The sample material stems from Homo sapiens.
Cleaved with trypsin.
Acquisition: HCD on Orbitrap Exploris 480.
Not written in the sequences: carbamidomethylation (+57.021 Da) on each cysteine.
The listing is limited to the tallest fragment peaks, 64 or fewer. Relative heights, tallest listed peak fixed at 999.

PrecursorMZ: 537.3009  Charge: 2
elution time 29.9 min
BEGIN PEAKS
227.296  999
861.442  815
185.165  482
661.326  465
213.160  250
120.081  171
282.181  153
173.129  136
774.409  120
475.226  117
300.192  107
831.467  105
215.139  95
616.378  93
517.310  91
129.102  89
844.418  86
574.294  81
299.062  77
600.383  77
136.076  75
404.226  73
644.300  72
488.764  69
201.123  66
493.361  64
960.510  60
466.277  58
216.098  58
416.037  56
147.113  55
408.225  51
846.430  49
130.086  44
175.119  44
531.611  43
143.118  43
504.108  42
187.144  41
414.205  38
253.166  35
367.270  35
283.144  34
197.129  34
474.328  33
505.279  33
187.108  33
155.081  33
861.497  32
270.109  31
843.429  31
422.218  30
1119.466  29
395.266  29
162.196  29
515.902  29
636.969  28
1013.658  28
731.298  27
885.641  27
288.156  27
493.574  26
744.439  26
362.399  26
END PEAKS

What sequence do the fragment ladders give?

Precursor neutral mass is 1072.587 Da (m/z 537.3009, charge state 2+).

y series read C-terminus first; origin at water plus a proton (19.018):
y ion 475.226: +456.208 = a gap, left open
y ion 574.294: +99.068 = V
y ion 661.326: +87.032 = S
y ion 774.409: +113.083 = L/I
y ion 861.442: +87.033 = S
y ion 960.510: +99.068 = V
Last y ion to MH+: 113.08 = L/I

b series | from N-terminus | start H+ (1.007):
b2 213.160: +212.153 = a gap that could be L/I + V
b3 300.192: +87.032 = S

Result: LVSLSV<456.208>, incomplete where a mass is shown. Read L as L or I.

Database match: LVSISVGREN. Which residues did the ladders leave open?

GREN weighs 456.208, for the gap of 456.208.
Calculated mass 1072.588 Da; observed 1072.587 Da.

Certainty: high
Assignments: internal SI-CO at 173.129, a2 at 185.165, internal VS at 187.108, internal SI at 201.123, b2 at 213.160, b3-H2O at 282.181, internal SIS at 288.156, b3 at 300.192, b4-H2O at 395.266, y8-H2O^2 at 422.218, y4 at 475.226, y5 at 574.294, y6-NH3 at 644.300, y6 at 661.326, y7 at 774.409, y8-H2O at 843.429, y8-NH3 at 844.418, y8 at 861.442, y9 at 960.510